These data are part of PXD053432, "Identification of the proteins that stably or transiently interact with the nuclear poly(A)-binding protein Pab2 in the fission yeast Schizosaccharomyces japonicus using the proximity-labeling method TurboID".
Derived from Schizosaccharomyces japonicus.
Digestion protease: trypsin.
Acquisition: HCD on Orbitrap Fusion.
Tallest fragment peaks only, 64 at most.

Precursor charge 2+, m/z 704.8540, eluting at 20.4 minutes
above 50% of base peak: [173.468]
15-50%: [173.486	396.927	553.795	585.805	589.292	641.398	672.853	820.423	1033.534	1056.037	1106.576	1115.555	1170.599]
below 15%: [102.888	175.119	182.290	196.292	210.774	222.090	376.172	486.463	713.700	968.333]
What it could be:
1. THHNVGGLLADM[Oxidation]K, probability 0.90
Modified residues: oxidation on M12; Elemental formula: C59H97N19O19S; Error: +0.4 ppm; Intensity explained: 35%; Cleavages seen: 4 of 12; Organism: Schizosaccharomyces japonicus
Fragment annotation: 376.172 [b3] | 585.805 [y11^2] | 589.292 [b5] | 672.853 [parent-64^2] | 820.423 [y8] | 1033.534 [y10] | 1115.555 [b11] | 1170.599 [y11]